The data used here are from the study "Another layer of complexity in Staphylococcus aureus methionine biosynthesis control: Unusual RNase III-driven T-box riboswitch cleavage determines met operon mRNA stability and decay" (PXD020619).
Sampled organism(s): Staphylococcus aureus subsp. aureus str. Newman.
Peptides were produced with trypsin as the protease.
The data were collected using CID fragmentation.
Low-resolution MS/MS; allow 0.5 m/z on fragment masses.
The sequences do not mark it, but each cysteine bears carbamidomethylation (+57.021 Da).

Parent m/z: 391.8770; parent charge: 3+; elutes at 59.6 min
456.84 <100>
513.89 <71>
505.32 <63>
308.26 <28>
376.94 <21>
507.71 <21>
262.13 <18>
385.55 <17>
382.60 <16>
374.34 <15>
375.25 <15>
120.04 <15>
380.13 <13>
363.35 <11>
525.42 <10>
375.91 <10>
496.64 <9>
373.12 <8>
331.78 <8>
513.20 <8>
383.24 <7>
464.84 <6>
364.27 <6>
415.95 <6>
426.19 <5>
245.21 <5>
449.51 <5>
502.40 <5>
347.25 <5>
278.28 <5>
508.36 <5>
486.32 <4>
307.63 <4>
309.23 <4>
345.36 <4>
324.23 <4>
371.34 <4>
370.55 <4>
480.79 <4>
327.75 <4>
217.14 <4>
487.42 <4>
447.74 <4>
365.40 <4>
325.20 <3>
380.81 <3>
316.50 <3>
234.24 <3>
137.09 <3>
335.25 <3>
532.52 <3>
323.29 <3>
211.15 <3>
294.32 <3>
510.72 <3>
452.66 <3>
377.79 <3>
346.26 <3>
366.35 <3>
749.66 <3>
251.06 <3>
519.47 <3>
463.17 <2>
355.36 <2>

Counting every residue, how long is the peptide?
Length: 10 residues.

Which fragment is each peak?
120.04 → immonium F
262.13 → b_2
355.36 → y_3
456.84 → y_8^2
513.89 → y_9^2
525.42 → y_5

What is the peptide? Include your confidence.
{"FNYSHGLSLK[+8.0142]": 0.99}

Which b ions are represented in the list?
b2.

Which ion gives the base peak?
The signal at m/z 456.84 corresponds to y_8^2, namely the last 8 residues (YSHGLSLK), charge 2+.

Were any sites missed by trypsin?
No missed sites.

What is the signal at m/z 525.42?
The peak at m/z 525.42 is the ion y_5, which here means the last 5 residues (GLSLK), charge 1+.